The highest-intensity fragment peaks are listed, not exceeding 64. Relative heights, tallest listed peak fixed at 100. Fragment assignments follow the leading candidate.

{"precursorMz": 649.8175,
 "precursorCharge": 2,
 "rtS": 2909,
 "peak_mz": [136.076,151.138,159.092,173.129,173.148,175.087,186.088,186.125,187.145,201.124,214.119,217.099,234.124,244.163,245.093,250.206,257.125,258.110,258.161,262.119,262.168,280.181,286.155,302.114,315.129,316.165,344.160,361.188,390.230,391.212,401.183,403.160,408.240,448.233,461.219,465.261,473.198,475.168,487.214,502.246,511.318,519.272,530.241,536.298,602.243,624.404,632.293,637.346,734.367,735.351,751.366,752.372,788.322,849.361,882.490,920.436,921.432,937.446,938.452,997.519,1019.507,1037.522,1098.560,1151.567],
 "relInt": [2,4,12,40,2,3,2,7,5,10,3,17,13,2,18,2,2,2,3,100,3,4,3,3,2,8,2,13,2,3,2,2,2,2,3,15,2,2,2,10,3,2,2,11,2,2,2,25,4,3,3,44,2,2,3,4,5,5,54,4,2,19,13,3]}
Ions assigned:
151.138  y1
159.092  imm(W)
186.088  internal-GQ
186.125  internal-NV-CO
214.119  internal-NV
234.124  a2
245.093  b2-NH3
257.125  internal-AGQ
258.110  internal-QE
258.161  internal-VW-CO
262.119  b2
262.168  y2-H2O
280.181  y2
286.155  internal-VW
302.114  internal-WD
315.129  internal-GQE
344.160  b3-NH3
361.188  b3
390.230  y3-H2O
391.212  y3-NH3
401.183  internal-VWD
403.160  internal-WDT
408.240  y3
448.233  y4-NH3
461.219  y8-NH3++
465.261  y4
530.241  b4-NH3
536.298  y5
637.346  y6
734.367  y7-H2O
735.351  y7-NH3
752.372  y7
920.436  y8-H2O
921.432  y8-NH3
938.452  y8
1019.507  y9-H2O
1037.522  y9
1151.567  y10
Top candidate: FNVWDTAGQEK[Label:2H(4)]
Est. probability: 0.99
Modifications: a SILAC label on K11; Chemical formula: C58H79[2H]4N15O19; Calculated monoisotopic mass: 1297.6241 Da; Share of listed intensity explained: 73%; From protein: GTP-binding nuclear protein Ran (RAN, P62826); Precursor neutral mass: 1297.620 Da; Order taken from the database: none

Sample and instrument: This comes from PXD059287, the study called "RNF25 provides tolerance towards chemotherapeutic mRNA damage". Material from Homo sapiens was analysed. Conditions of this sample: strain: HAP1; material: cells; dose: 5 µM; time: 4 hours; extract: diGly (ubiquitin remnant) peptide enrichment. Proteolytic enzyme: trypsin. The measurements used Q Exactive Plus as the mass spectrometer and HCD for fragmentation.